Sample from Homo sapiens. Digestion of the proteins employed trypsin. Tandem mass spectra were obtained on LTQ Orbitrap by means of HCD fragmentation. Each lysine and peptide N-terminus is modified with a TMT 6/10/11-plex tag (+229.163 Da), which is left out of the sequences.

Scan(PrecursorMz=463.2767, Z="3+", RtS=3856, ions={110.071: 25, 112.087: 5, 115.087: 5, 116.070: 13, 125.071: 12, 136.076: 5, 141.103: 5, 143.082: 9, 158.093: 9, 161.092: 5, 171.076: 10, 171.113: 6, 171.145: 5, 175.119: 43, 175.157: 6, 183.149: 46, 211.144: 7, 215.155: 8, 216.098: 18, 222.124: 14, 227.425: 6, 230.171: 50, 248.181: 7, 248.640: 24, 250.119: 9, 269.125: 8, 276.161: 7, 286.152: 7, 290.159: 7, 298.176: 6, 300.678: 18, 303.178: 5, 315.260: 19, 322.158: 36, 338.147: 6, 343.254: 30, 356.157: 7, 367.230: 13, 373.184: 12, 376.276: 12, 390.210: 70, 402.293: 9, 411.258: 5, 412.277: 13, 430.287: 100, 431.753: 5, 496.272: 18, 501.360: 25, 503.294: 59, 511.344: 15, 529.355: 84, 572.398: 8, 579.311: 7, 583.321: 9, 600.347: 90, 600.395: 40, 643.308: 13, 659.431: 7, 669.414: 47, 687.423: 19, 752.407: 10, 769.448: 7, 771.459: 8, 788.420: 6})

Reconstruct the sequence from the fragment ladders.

Neutral mass 1386.808 Da (precursor m/z 463.2767, 3+).

y-ion ladder, read starting at the C-terminus, from H2O plus a proton (19.018):
y1 175.119: +156.101 = R
y2 303.178: +128.059 = Q
y3 390.210: +87.032 = S
y4 503.294: +113.084 = L/I
y5 600.347: +97.053 = P
y7 788.420: +188.073 = a gap that fits G + M, or S + T (order open)
Going from the last y ion to the whole peptide (MH+): 599.40 = an unread stretch

b ions, from the N-terminus, starting at a proton (1.007):
b1 343.254: +342.247 = L/I with the terminal +229.16
b2 430.287: +87.033 = S
b3 529.355: +99.068 = V
b4 600.395: +71.040 = A
b5 687.423: +87.028 = S

Joining the ladders at b 687.423 and y 600.347: 101.05 = T

Spectrum assigned to LSVASTPISQR (calc. 1386.803 Da). The masses do not tell L from I, so that choice is not read from the ladders.

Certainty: 99%
Matched peaks: 112.09 (immonium R-NH3); 158.09 (y1-NH3); 171.11 (int VA); 175.12 (y1); 183.15 (int PI-CO); 211.14 (int PI); 216.10 (int SQ); 230.17 (whole tag); 286.15 (y2-NH3); 298.18 (int PIS); 300.68 (y5 2+); 303.18 (y2); 315.26 (a1); 343.25 (b1); 373.18 (y3-NH3); 390.21 (y3); 402.29 (a2); 412.28 (b2-H2O); 430.29 (b2); 501.36 (a3); 503.29 (y4); 511.34 (b3-H2O); 529.36 (b3); 572.40 (a4); 583.32 (y5-NH3); 600.35 (y5); 600.40 (b4); 659.43 (a5); 669.41 (b5-H2O); 687.42 (b5); 788.42 (y7)